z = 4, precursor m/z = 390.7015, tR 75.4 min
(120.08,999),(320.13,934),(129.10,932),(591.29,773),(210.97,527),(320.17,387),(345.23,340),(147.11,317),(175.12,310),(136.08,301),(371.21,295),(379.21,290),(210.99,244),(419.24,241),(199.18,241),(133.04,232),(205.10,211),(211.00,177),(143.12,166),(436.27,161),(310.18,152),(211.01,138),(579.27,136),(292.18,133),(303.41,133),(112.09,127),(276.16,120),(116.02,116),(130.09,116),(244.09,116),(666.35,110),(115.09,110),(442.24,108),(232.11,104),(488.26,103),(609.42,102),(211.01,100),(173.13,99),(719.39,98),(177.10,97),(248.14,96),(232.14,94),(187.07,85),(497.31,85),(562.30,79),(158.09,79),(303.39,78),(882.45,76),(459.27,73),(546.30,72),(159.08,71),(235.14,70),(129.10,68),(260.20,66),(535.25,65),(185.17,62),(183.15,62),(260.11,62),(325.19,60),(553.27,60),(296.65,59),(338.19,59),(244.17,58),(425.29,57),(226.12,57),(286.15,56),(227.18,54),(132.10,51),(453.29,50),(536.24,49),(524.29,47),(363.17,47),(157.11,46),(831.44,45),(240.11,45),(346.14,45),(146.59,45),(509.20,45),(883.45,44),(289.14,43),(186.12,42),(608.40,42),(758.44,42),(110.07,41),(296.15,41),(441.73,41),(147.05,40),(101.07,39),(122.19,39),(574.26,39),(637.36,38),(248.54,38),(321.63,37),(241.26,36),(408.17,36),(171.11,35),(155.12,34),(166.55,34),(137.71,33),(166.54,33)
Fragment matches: y1 (175.12) | y3 (379.21) | y5 (591.29) | y5++ (296.15) | y6 (719.39) | y7 (882.45) | y7++ (441.73) | b2 (320.17) | b3 (419.24) | b4 (579.27) | y1-H2O (157.11) | y1-NH3 (158.09) | y5-NH3 (574.26) | a2 (292.18) | internal DGF (320.13) | Imm-R-NH3 (112.09) | Imm-F (120.08) | Imm-C(cam) (133.04) | Imm-Y (136.08)
First choice: RYVC[Carbamidomethyl]VYKPDGFR
Posterior probability: 0.99
Chemical formula: C71H106N20O18S
Calculated mass: 1558.7715 Da
Precursor mass error: +3.5 ppm
Intensity explained: 39%
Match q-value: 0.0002
Organism: Drosophila melanogaster
Residues the ladder does not order: R1-Y2, P8-D9, G10-F11

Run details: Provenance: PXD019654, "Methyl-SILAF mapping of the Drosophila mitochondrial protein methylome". Taxon: Drosophila melanogaster. The protein sample was treated with trypsin for digestion. Acquired with HCD fragmentation.